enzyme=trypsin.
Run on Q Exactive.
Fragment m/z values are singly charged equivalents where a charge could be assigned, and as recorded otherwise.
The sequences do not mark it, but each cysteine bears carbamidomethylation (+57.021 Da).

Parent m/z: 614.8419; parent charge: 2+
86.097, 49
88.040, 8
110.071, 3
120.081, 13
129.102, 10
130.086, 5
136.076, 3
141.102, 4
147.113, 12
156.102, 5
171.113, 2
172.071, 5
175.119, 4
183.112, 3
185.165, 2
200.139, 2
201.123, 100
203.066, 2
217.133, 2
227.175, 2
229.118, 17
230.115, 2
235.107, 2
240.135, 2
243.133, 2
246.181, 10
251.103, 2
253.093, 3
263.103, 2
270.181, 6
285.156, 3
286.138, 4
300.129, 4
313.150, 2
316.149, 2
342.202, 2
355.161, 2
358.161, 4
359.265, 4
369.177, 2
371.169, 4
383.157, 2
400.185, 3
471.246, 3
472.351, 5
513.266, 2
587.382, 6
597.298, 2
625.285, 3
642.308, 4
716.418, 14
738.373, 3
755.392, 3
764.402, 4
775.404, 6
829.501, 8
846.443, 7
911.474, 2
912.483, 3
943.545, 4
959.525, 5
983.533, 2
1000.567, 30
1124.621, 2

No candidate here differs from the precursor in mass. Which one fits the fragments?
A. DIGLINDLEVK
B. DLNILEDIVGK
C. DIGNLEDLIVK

The answer is C.

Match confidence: very high
Annotation: 147.113 y1 | 246.181 y2 | 359.265 y3 | 472.351 y4 | 716.418 y6 | 829.501 y7 | 943.545 y8 | 1000.567 y9 | 229.118 b2 | 286.138 b3 | 400.185 b4 | 513.266 b5 | 642.308 b6 | 129.102 y1-18 | 130.086 y1-17 | 983.533 y9-17 | 383.157 b4-17 | 625.285 b6-17 | 88.040 a1 | 201.123 a2 | 171.113 int. IG | 172.071 int. GN | 227.175 int. LI | 243.133 int. LE | 285.156 int. IGN | 342.202 int. DLI | 358.161 int. LED | 471.246 int. LEDL | 86.097 immonium L/I